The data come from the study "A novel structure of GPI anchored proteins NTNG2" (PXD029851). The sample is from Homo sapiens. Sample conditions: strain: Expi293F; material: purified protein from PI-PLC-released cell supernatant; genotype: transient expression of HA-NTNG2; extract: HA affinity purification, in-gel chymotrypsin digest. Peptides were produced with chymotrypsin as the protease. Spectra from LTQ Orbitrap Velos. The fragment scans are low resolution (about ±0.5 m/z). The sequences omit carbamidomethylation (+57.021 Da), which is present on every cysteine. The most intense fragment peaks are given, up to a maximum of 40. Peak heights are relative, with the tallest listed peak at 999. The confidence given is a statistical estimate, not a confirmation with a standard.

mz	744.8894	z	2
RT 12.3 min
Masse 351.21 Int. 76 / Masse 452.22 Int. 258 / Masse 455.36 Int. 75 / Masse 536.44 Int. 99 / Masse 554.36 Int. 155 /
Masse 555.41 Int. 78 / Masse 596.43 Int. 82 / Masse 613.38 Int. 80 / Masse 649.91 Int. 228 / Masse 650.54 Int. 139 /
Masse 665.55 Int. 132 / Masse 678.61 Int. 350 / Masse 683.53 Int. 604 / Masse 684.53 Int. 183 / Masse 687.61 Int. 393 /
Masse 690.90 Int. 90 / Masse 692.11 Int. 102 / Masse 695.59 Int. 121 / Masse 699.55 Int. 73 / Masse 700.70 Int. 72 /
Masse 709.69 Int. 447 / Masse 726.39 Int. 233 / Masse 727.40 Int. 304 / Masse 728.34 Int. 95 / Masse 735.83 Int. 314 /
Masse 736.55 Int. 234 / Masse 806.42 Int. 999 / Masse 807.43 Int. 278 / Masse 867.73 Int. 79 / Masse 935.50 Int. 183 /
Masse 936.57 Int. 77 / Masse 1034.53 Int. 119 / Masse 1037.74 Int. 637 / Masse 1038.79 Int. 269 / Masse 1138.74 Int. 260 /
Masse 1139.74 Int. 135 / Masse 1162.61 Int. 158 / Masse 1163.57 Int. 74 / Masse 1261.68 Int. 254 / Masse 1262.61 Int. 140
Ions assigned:
351.21  y3 +CGD
452.22  y4 +T
806.42  y8
935.50  y9 +E
1034.53  y10 +V
1162.61  y11 +K
1261.68  y12 +V
695.59  y13^2 +K
455.36  b4
554.36  b5 +V
683.53  b6 +E
867.73  b8 +PS
1037.74  b10 +GI
1138.74  b11 +T
649.91  b12^2 +C
678.61  b13^2 +G
536.44  b5-H2O
665.55  b6-H2O
735.83  precursor-H2O^2
684.53  b6 M+1
807.43  y8 M+1
936.57  y9 M+1
1038.79  b10 M+1
1139.74  b11 M+1
1163.57  y11 M+1
1262.61  y12 M+1
Ranked matches:
#1 VKVKVEPSGITCGD: high, 99%
Modified residues: only the fixed ones | Elemental formula: C63H109N17O22S | Explained intensity: 72% | From protein: Netrin-G2 (NTNG2, Q96CW9) | Residues whose order the peaks leave open: P7-S8, G9-I10